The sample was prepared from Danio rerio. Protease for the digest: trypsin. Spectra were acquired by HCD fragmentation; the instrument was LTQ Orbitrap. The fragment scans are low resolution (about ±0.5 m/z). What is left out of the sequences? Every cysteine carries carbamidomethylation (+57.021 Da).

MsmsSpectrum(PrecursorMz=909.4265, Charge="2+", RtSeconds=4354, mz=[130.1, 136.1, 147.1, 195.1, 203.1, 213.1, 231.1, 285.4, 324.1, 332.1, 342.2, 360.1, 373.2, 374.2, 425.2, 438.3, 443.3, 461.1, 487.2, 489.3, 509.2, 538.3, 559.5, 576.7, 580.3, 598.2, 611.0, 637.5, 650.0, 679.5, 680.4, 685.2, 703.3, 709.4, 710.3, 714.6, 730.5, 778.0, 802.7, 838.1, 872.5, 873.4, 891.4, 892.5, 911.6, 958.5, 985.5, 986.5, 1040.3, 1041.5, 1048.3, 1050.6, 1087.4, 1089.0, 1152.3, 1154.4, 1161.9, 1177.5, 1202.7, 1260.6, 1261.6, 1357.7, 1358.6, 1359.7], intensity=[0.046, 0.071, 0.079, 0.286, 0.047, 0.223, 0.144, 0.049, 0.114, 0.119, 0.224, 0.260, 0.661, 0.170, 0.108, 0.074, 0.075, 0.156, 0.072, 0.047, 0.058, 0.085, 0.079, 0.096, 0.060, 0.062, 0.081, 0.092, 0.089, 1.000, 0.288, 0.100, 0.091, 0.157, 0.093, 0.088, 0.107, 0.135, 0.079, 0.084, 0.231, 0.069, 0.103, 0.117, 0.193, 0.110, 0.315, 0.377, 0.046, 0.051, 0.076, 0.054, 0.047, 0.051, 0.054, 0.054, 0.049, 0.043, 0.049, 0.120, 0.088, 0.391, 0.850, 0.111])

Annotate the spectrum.
y12^2: 679.5
y3: 373.2
y12: 1357.7
b3: 360.1
b3-H2O: 342.2
b2-H2O: 213.1
y3+i: 374.2
b4: 461.1
b2: 231.1
y11: 1260.6
a3: 332.1
y11+i: 1261.6
y1: 147.1
b4-H2O: 443.3
Y immonium: 136.1
b11-NH3: 1152.3
a2: 203.1
b10: 1040.3

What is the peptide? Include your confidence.
(+42.01)-STETPPDQAAEYIPEK - 0.99

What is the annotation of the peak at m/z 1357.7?
m/z 1357.7: y12, the last 12 residues (PPDQAAEYIPEK), charge 1+.